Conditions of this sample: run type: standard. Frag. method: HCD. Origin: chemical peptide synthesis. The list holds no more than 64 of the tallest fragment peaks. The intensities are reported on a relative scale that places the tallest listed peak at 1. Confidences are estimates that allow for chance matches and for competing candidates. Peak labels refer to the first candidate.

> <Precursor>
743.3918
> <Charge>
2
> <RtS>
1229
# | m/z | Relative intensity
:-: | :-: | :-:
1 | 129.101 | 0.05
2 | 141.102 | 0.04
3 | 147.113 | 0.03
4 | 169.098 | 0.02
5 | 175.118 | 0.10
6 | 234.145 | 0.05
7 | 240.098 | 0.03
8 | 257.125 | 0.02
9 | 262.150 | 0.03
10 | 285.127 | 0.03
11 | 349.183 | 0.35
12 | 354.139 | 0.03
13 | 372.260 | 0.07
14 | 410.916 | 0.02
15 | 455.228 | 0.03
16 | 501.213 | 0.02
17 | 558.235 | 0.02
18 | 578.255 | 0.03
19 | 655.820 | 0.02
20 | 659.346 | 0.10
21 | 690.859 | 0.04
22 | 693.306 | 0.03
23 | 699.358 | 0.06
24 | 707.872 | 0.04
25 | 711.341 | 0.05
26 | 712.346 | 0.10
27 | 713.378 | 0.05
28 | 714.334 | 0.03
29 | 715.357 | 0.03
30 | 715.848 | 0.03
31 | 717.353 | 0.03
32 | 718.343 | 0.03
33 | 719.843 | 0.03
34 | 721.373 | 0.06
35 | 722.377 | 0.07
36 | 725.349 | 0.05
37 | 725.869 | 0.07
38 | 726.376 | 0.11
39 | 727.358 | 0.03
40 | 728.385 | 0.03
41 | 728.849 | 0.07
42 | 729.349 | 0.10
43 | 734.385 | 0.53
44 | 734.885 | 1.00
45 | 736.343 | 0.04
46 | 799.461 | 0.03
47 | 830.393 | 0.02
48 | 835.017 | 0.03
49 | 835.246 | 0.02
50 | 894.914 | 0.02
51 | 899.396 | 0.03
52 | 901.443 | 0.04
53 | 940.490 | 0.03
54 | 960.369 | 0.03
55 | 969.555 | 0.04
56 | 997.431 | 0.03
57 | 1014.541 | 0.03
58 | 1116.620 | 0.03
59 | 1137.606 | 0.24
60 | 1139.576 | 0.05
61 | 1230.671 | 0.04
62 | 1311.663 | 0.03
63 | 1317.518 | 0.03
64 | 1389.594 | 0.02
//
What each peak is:
mz,ion
175.118,y1+ +R
262.150,y2+ +S
349.183,y3+ +S
578.255,y5+ +ND
659.346,y12++
707.872,y13++ +P
169.098,b2+ +AP
455.228,b5+ +GQT
1137.606,b11+
1311.663,b13+ +SS
901.443,y8-NH3+
1014.541,y9-NH3+
699.358,y13-NH3++
141.102,a2+
734.385,precursor-H2O++
734.885,precursor-NH3++
Interpretation: APGQTLALRNDSSR, 99%
Chemical formula: C60H104N22O22; Calculated mass: 1484.7696 Da; Error: -0.3 ppm; Bond coverage: 7 of 13; Precursor neutral mass: 1484.769 Da; Order not fixed by the main ion series: G3-T5, L6-R9, N10-D11